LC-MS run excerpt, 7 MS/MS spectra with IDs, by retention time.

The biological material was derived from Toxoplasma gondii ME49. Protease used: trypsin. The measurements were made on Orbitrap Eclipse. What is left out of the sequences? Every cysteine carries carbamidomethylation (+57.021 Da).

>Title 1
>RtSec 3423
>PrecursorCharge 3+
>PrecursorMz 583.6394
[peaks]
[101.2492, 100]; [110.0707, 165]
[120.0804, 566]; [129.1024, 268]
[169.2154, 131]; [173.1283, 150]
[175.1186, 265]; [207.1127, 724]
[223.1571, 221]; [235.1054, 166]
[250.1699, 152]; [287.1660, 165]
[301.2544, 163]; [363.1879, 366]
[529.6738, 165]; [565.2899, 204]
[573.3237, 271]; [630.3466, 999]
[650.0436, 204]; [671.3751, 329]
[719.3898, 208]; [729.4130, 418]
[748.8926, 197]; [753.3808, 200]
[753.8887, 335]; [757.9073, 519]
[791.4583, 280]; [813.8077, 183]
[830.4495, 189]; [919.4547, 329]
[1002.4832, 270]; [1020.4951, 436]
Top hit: SFCRPLSATVGPLSEK, 0.90
Chemical formula: C76H125N21O24S | Calculated monoisotopic mass: 1747.8927 Da | Error: +2.1 ppm | Bond coverage: 6 of 15 | Protein match: Suppressor of forked domain-containing protein (TGME49_230010, S8GB64) | Precursor neutral mass: 1747.896 Da | Stretches of unproven order: S1-F2, C3-A8, P12-L13, S14-K16
Annotated peaks: 363.1879 is y3; 573.3237 is y5; 287.1660 is y5^2; 630.3466 is y6; 729.4130 is y7; 757.9073 is y14^2; 235.1054 is b2; 919.4547 is b8; 1020.4951 is b9; 129.1024 is y1-18; 748.8926 is y14-18^2; 1002.4832 is b9-18; 207.1127 is a2; 120.0804 is immonium F

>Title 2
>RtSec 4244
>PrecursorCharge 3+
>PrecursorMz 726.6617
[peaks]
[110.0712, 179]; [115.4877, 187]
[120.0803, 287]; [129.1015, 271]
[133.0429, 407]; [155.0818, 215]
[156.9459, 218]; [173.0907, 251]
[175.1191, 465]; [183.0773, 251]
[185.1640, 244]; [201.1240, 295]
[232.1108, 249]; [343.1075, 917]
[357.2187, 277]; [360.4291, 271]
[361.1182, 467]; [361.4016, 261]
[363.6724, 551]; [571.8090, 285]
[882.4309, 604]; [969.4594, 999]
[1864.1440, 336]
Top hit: EACVSGFDETLSGVPADMHR, 0.90
Chemical formula: C90H140N26O33S2 | Calculated monoisotopic mass: 2176.9518 Da | Error: +5.3 ppm | Bond coverage: 5 of 19 | Protein match: Beta'-coat protein (TGME49_235020, S8GEA9) | Precursor neutral mass: 2176.963 Da | Stretches of unproven order: E1-C3, V4-L11, G13-V14, P15-H19
Annotated peaks: 175.1191 is y1; 363.6724 is y6^2; 882.4309 is y8; 969.4594 is y9; 361.1182 is b3; 183.0773 is b2-18; 343.1075 is b3-18; 173.0907 is a2; 201.1240 is int LS; 110.0712 is immonium H; 120.0803 is immonium F; 133.0429 is immonium C(cam)

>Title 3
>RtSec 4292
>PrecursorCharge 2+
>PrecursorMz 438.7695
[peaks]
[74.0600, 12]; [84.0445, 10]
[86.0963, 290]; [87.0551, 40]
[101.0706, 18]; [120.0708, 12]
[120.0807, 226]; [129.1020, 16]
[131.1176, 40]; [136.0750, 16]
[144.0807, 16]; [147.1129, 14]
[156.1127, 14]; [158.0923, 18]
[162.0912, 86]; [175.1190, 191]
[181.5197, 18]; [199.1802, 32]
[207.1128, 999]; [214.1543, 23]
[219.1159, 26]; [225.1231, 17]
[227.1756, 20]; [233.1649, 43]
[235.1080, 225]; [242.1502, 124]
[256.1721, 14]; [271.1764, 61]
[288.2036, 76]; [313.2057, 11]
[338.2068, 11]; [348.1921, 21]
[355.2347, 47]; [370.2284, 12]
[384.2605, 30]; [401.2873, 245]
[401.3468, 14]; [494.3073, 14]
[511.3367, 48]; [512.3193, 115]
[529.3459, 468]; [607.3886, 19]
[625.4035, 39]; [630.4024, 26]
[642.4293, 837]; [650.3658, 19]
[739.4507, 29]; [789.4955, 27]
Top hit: SFLQIIR, 0.99
Chemical formula: C41H69N11O10 | Calculated monoisotopic mass: 875.5229 Da | Error: +1.8 ppm | Bond coverage: 6 of 6 | Protein match: Transmembrane protein (TGME49_321590, S8GK59) | Precursor neutral mass: 875.524 Da | Stretches of unproven order: none
Annotated peaks: 175.1190 is y1; 288.2036 is y2; 401.2873 is y3; 529.3459 is y4; 642.4293 is y5; 789.4955 is y6; 235.1080 is b2; 348.1921 is b3; 158.0923 is y1-17; 271.1764 is y2-17; 384.2605 is y3-17; 511.3367 is y4-18; 512.3193 is y4-17; 625.4035 is y5-17; 313.2057 is y5-17^2; 207.1128 is a2; 199.1802 is int II-28; 214.1543 is int LQ-28; 227.1756 is int II; 242.1502 is int LQ; 355.2347 is int LQI; 84.0445 is immonium Q-17; 86.0963 is immonium L/I; 101.0706 is immonium Q; 120.0807 is immonium F

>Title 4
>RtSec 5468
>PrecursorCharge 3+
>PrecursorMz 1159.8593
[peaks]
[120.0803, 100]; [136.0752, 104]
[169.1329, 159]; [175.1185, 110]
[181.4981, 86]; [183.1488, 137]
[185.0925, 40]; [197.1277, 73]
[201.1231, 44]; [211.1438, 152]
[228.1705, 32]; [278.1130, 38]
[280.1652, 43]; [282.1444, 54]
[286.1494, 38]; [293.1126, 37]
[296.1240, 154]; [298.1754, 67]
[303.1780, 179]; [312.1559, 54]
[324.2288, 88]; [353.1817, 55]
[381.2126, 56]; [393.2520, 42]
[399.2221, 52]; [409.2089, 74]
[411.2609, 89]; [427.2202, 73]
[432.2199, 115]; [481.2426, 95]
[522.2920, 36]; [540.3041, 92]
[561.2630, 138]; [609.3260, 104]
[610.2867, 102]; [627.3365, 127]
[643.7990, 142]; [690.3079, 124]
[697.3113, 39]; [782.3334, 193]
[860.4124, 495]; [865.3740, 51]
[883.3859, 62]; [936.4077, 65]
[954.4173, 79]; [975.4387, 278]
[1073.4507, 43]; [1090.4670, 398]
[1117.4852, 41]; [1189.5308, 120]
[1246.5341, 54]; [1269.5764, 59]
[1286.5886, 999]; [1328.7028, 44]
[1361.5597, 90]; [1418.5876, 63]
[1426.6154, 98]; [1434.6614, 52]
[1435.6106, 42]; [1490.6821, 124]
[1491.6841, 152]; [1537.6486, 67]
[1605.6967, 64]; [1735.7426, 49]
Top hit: ESPLLSPPSAQEGDTAYEDGFPVDDGLEEEQR, 0.90
Chemical formula: C148H221N37O60 | Calculated monoisotopic mass: 3476.5379 Da | Error: +5.2 ppm | Bond coverage: 15 of 31 | Protein match: Uncharacterized protein (TGME49_225690, S8G5U5) | Precursor neutral mass: 3476.556 Da | Stretches of unproven order: E1-L4, P7-E18, G20-F21, G26-L27
Annotated peaks: 175.1185 is y1; 303.1780 is y2; 432.2199 is y3; 561.2630 is y4; 690.3079 is y5; 860.4124 is y7; 975.4387 is y8; 1090.4670 is y9; 1189.5308 is y10; 1286.5886 is y11; 643.7990 is y11^2; 1490.6821 is y13; 1605.6967 is y14; 427.2202 is b4; 540.3041 is b5; 627.3365 is b6; 286.1494 is y2-17; 1073.4507 is y9-17; 296.1240 is b3-18; 409.2089 is b4-18; 522.2920 is b5-18; 609.3260 is b6-18; 399.2221 is a4; 169.1329 is int PV-28; 183.1488 is int PL-28; 185.0925 is int SP; 197.1277 is int PV; 201.1231 is int LS; 211.1438 is int PL; 280.1652 is int SPL-18; 282.1444 is int SPP; 293.1126 is int YE; 298.1754 is int SPL; 312.1559 is int PVD; 324.2288 is int PLL; 353.1817 is int PPSA; 411.2609 is int SPLL; 481.2426 is int PPSAQ; 610.2867 is int PPSAQE; 120.0803 is immonium F; 136.0752 is immonium Y; 1491.6841 is y13 isotope

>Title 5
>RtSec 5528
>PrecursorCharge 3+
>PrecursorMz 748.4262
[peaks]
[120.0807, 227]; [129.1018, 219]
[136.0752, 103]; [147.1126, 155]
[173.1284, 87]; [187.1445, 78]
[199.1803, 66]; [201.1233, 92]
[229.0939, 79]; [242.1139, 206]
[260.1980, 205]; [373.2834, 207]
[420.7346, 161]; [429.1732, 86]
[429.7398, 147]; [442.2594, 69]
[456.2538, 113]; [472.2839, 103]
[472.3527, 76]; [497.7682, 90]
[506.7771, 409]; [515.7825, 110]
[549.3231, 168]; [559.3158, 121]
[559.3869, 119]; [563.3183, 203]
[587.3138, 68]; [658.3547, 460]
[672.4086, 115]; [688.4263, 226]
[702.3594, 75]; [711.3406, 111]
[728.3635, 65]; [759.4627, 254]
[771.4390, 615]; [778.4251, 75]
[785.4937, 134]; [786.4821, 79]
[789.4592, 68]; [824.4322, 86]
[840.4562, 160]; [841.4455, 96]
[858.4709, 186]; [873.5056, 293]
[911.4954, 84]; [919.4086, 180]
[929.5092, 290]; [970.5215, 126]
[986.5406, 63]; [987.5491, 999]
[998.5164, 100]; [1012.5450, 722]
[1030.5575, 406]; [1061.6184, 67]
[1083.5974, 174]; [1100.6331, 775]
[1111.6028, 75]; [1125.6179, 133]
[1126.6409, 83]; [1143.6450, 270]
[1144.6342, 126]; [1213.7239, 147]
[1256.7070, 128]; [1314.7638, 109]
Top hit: KAATTGGAISATILNNAESVILK, 0.99
Chemical formula: C97H171N27O33 | Calculated monoisotopic mass: 2242.2533 Da | Error: +1.6 ppm | Bond coverage: 16 of 22 | Protein match: FACT complex subunit (FACT140, A0A125YHC4) | Precursor neutral mass: 2242.257 Da | Stretches of unproven order: K1-G7
Annotated peaks: 147.1126 is y1; 260.1980 is y2; 373.2834 is y3; 187.1445 is y3^2; 472.3527 is y4; 559.3869 is y5; 688.4263 is y6; 759.4627 is y7; 873.5056 is y8; 987.5491 is y9; 1100.6331 is y10; 1213.7239 is y11; 1314.7638 is y12; 587.3138 is b7; 658.3547 is b8; 771.4390 is b9; 858.4709 is b10; 429.7398 is b10^2; 929.5092 is b11; 1030.5575 is b12; 515.7825 is b12^2; 1143.6450 is b13; 778.4251 is b17^2; 129.1018 is y1-18; 970.5215 is y9-17; 1083.5974 is y10-17; 840.4562 is b10-18; 841.4455 is b10-17; 420.7346 is b10-18^2; 911.4954 is b11-18; 1012.5450 is b12-18; 506.7771 is b12-18^2; 1125.6179 is b13-18; 563.3183 is b13-18^2; 173.1284 is int IS-28; 201.1233 is int IS; 229.0939 is int NN; 429.1732 is int NNAE

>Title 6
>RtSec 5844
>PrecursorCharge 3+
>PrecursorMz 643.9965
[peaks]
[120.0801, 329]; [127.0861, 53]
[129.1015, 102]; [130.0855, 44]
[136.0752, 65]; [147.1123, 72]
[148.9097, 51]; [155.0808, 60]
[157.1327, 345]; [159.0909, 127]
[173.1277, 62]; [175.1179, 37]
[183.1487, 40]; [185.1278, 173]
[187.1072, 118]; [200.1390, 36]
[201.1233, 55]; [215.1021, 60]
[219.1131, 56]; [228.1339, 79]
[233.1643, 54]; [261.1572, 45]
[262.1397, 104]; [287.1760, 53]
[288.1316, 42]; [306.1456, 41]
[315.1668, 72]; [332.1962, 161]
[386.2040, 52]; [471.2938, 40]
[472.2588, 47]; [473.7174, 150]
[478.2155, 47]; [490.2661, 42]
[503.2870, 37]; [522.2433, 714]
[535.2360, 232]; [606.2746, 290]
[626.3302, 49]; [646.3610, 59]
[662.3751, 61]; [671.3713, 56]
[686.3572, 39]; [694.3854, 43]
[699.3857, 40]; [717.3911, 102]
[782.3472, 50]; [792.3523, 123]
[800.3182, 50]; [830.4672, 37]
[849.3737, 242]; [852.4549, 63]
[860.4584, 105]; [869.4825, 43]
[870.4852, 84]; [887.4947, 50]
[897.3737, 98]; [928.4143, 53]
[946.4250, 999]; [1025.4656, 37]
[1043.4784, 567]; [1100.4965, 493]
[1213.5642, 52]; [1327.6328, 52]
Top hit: ALFASLNLGPPGWAGSEDK, 0.99
Chemical formula: C88H132N22O27 | Calculated monoisotopic mass: 1928.9632 Da | Error: +2.3 ppm | Bond coverage: 15 of 18 | Protein match: Microtubule-binding protein (TGME49_249990, A0A125YQ73) | Precursor neutral mass: 1928.968 Da | Stretches of unproven order: A1-L2, A4-S5, S16-E17
Annotated peaks: 147.1123 is y1; 262.1397 is y2; 478.2155 is y4; 535.2360 is y5; 606.2746 is y6; 792.3523 is y7; 849.3737 is y8; 946.4250 is y9; 473.7174 is y9^2; 1043.4784 is y10; 522.2433 is y10^2; 1100.4965 is y11; 1327.6328 is y13; 185.1278 is b2; 332.1962 is b3; 490.2661 is b5; 717.3911 is b7; 830.4672 is b8; 887.4947 is b9; 129.1015 is y1-18; 130.0855 is y1-17; 928.4143 is y9-18; 1025.4656 is y10-18; 472.2588 is b5-18; 699.3857 is b7-18; 869.4825 is b9-18; 157.1327 is a2; 127.0861 is int GP-28; 155.0808 is int GP; 173.1277 is int SL-28; 200.1390 is int LN-28; 201.1233 is int SL; 219.1131 is int FA; 228.1339 is int LN; 233.1643 is int LF-28; 261.1572 is int LF; 288.1316 is int FAS-18; 306.1456 is int FAS; 315.1668 is int SLN; 386.2040 is int ASLN; 120.0801 is immonium F; 159.0909 is immonium W

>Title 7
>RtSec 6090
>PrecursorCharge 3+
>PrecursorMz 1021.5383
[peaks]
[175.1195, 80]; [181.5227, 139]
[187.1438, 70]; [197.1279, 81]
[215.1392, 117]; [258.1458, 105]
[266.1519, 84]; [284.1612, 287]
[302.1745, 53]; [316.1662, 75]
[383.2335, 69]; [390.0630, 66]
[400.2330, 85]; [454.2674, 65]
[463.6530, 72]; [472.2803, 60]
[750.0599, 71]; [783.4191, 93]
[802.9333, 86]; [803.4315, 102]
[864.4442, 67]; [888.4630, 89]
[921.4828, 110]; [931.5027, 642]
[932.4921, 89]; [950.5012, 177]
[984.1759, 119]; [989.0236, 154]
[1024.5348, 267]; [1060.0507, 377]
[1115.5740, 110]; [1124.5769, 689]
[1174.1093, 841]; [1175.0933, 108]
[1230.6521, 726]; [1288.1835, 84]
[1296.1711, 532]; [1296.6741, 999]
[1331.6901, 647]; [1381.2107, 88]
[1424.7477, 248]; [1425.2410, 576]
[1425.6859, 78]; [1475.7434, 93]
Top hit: LTSVAMLVEAADKEGEVFSGPVYLRPQR, 0.99
Chemical formula: C136H220N36O42S | Calculated monoisotopic mass: 3061.5907 Da | Error: +0.8 ppm | Bond coverage: 14 of 27 | Protein match: Nuclear factor NF7 (TGME49_248810, S8ES02) | Precursor neutral mass: 3061.593 Da | Stretches of unproven order: L1-T2, K13-E14, G15-R25, P26-Q27
Annotated peaks: 175.1195 is y1; 400.2330 is y3; 802.9333 is y14^2; 931.5027 is y16^2; 989.0236 is y17^2; 1024.5348 is y18^2; 1060.0507 is y19^2; 1124.5769 is y20^2; 1174.1093 is y21^2; 1230.6521 is y22^2; 1296.1711 is y23^2; 1331.6901 is y24^2; 1381.2107 is y25^2; 1424.7477 is y26^2; 215.1392 is b2; 302.1745 is b3; 472.2803 is b5; 1115.5740 is y20-18^2; 197.1279 is b2-18; 284.1612 is b3-18; 383.2335 is b4-18; 454.2674 is b5-18; 187.1438 is a2; 258.1458 is int KE; 803.4315 is y14^2 isotope; 1296.6741 is y23^2 isotope; 1425.2410 is y26^2 isotope